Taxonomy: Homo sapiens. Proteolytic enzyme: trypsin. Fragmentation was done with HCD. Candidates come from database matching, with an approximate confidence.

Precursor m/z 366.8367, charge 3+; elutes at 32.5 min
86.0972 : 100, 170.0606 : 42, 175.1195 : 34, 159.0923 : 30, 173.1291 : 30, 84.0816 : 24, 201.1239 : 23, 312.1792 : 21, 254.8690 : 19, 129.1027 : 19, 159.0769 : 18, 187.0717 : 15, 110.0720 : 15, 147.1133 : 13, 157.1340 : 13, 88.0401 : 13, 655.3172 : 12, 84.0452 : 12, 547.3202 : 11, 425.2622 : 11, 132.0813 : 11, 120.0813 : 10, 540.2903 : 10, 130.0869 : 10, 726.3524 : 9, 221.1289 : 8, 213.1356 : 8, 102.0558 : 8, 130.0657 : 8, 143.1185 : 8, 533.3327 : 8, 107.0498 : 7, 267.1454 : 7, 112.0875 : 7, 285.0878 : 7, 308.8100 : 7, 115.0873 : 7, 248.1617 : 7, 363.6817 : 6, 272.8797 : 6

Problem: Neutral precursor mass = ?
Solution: 1097.488 Da = 3 × (m/z − 1.00728).

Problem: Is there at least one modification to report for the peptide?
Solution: No, there is none to report.

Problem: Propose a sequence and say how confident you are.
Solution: WDAADDIHR
Confidence: secure

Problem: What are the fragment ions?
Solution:
175.1195	y1
312.1792	y2
425.2622	y3
213.1356	y3^2
540.2903	y4
655.3172	y5
726.3524	y6
363.6817	y6^2
159.0769	int DA-CO
187.0717	int DA
86.0972	immonium L/I
88.0401	immonium D
110.0720	immonium H
112.0875	immonium R-NH3
159.0923	immonium W

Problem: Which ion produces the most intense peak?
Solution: The ion observed at m/z 86.0972 is immonium L/I. It represents the immonium ion of leucine or isoleucine.

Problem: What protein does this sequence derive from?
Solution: Steroid receptor RNA activator 1 (SRA1, Q9HD15), residues 161 to 169.

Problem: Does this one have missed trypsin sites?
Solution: Count: 0.